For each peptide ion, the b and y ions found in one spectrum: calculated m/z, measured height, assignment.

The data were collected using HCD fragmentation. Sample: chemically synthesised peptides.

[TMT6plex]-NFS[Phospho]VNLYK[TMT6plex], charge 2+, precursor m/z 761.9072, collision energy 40
344.21	100	b1
376.28	85	y1
491.28	37	b2
539.34	59	y2
652.42	28	y3
766.47	40	y4
865.53	17	y5
871.39	4	b5

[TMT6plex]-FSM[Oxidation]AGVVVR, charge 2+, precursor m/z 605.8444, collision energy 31
175.12	100	y1
274.19	6	y2
373.26	5	y3
377.24	36	b1
464.27	17	b2
529.35	12	y5
600.38	29	y6
611.31	9	b3
682.34	5	b4
739.36	26	b5
747.42	6	y7
834.45	12	y8
838.43	40	b6
937.50	26	b7
1036.57	13	b8

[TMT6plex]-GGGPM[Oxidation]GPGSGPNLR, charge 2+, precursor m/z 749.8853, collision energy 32
175.12	100	y1
287.19	42	b1
288.20	15	y2
344.21	40	b2
401.23	72	b3
498.29	12	b4
499.30	24	y4
549.77	8	y11++
556.32	54	y5
578.28	3	y12++
606.79	4	y13++
643.35	13	y6
645.32	42	b5
700.37	19	y7
702.34	42	b6
797.43	49	y8
799.40	1	b7
854.45	57	y9
856.42	11	b8
943.45	25	b9
1000.47	23	b10
1001.48	8	y10
1098.54	12	y11
1155.56	8	y12
1211.57	10	b12
1212.58	14	y13
1324.65	12	b13

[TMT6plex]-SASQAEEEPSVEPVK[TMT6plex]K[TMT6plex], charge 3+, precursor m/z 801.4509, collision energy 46
317.20	58	b1
367.27	3	y2++
376.28	48	y1
388.24	54	b2
416.80	1	y3++
465.33	23	y4++
475.27	62	b3
529.85	4	y5++
603.33	100	b4
622.90	1	y7++
671.43	3	y8++
674.37	64	b5
733.53	19	y2
803.41	54	b6
832.60	4	y3
929.65	25	y4
932.45	31	b7
1058.70	4	y5
1061.49	18	b8
1158.55	1	b9
1341.85	2	y8

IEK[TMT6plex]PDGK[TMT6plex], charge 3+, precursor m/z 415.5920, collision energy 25
243.13	18	b2
300.70	21	b3++
323.19	100	y4++
376.28	10	y1
433.30	29	y2
501.82	64	y5++
548.32	28	y3
566.34	17	y6++
600.39	42	b3
645.38	38	y4

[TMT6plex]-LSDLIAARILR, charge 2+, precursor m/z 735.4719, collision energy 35
175.12	51	y1
288.20	9	y2
343.25	53	b1
401.29	9	y3
430.29	11	b2
463.32	27	y8++
535.33	18	b8++
545.31	100	b3
564.35	4	y10++
591.87	11	b9++
628.43	4	y5
648.42	20	b10++
699.46	9	y6
771.48	18	b5
812.55	7	y7
842.52	7	b6
925.63	29	y8
1127.69	9	y10

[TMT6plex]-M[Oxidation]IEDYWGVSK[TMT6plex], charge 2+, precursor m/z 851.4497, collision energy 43
376.28	73	y1
377.21	32	b1
463.31	100	y2
490.29	3	b2
562.38	24	y3
619.40	74	y4
734.36	8	b4
805.48	41	y5
897.42	3	b5
968.54	24	y6
1083.57	7	y7
1212.61	4	y8
1325.69	2	y9

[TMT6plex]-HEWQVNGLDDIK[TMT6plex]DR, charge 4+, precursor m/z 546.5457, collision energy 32
175.12	13	y1
184.12	1	b1++
248.64	4	b2++
324.21	1	y3++
341.68	22	b3++
367.23	16	b1
380.75	18	y4++
405.71	60	b4++
438.26	21	y5++
455.24	6	b5++
495.77	12	y6++
496.27	43	b2
512.26	2	b6++
540.77	2	b7++
552.32	6	y7++
580.83	39	y8++
637.85	100	y9++
682.35	27	b3
687.38	64	y10++
751.41	14	y11++
760.49	1	y4
810.41	17	b4
844.45	1	y12++
909.48	3	b5
990.54	1	y6

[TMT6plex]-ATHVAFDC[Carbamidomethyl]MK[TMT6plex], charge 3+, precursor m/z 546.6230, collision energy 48
270.16	50	b3++
301.21	40	b1
319.69	7	b4++
355.21	5	b5++
376.28	37	y1
402.26	100	b2
507.32	19	y2
539.31	89	b3
638.38	5	b4
667.35	15	y3
709.42	2	b5
782.37	6	y4
929.44	2	y5
1000.48	2	y6

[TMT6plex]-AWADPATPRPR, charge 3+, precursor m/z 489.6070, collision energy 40
175.12	50	y1
214.64	2	y3++
263.17	23	y4++
272.17	3	y2
301.21	27	b1
313.69	5	y5++
349.21	2	y6++
397.74	35	y7++
428.27	8	y3
487.29	24	b2
525.33	22	y4
558.32	23	b3
626.37	8	y5
673.35	100	b4
697.41	6	y6
770.40	2	b5
794.46	5	y7
841.44	3	b6

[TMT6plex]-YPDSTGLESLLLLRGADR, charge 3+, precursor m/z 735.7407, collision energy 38
175.12	100	y1
290.15	2	y2
393.23	78	b1
400.74	2	y7++
418.20	22	y4
457.28	2	y8++
605.31	30	b3
621.86	2	y11++
692.35	4	b4
706.91	4	y13++
757.44	4	y14++
793.39	4	b5
800.95	52	y15++
850.41	26	b6
858.47	4	y16++
906.99	54	y17++
963.50	7	b7
1016.05	24	b17++
1092.54	4	b8
1179.57	4	b9

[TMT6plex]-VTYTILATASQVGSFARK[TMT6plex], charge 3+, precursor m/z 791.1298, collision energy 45
302.21	2	y3++
329.24	56	b1
376.28	52	y1
430.29	43	b2
447.77	2	y6++
497.31	2	y7++
532.38	3	y2
561.34	2	y8++
593.35	44	b3
603.41	3	y3
604.85	4	y9++
640.37	5	y10++
690.89	5	y11++
694.40	100	b4
726.41	4	y12++
750.48	4	y4
782.95	3	y13++
807.48	78	b5
837.51	5	y5
839.50	2	y14++
894.54	22	y6
920.57	29	b6
991.60	13	b7
993.60	13	y7
1092.65	4	b8
1121.66	8	y8
1208.69	23	y9
1250.72	3	b10
1279.73	16	y10
1380.78	15	y11
1451.82	20	y12
1564.90	12	y13
1677.98	3	y14
1779.03	2	y15

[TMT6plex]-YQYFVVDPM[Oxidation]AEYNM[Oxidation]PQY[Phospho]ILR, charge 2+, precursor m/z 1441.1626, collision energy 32
175.12	7	y1
288.20	3	y2
393.23	11	b1
401.29	2	y3
521.29	17	b2
644.32	1	y4
684.36	18	b3
831.42	27	b4
869.43	13	y6
930.49	30	b5
1016.46	3	y7
1029.56	24	b6
1130.51	2	y8
1144.59	100	b7
1293.57	3	y9
1388.68	2	b9
1422.61	1	y10
1459.71	1	b10
1493.65	2	y11
1588.76	2	b11
1737.74	9	y13
1852.76	1	y14

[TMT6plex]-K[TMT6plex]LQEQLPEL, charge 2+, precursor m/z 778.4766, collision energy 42
132.10	2	y1
261.14	6	y2
358.20	29	y3
471.28	2	y4
479.31	92	b4++
543.34	100	b5++
587.43	27	b1
599.88	8	b6++
700.51	9	b2
828.57	11	b3
957.61	21	b4
1085.67	19	b5
1198.76	2	b6